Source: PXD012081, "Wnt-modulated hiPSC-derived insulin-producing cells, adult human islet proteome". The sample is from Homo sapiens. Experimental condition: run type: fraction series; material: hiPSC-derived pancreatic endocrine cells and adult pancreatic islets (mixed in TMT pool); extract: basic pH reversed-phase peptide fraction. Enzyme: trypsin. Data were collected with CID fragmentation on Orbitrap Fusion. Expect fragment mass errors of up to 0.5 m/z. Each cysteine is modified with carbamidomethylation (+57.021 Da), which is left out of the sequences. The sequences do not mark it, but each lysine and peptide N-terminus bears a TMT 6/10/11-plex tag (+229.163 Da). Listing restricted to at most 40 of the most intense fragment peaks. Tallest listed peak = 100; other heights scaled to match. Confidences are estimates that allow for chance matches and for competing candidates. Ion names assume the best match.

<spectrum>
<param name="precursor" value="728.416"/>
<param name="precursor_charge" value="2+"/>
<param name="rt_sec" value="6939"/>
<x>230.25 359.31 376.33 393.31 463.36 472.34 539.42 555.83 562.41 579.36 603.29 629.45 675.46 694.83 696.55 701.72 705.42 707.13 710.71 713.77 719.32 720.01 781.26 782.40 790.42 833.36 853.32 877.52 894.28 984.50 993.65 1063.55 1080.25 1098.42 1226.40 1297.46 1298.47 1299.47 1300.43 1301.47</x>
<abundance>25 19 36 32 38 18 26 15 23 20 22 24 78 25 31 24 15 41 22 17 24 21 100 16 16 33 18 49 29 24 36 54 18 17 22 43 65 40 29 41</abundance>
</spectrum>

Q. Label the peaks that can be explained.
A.
b4: 781.26
y4: 675.46
y7: 1063.55
y6: 877.52
y2: 463.36
y1: 376.33
b6: 993.65
b1: 393.31
p-H2O(2+): 719.32
y3: 562.41
b2: 579.36
y1-NH3: 359.31
y5: 790.42
b4 13C: 782.40

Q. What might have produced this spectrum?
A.
1) YWSDLVSK, 99%

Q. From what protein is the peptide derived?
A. Testis-expressed protein 2 (TEX2, Q8IWB9), residues 840 to 847.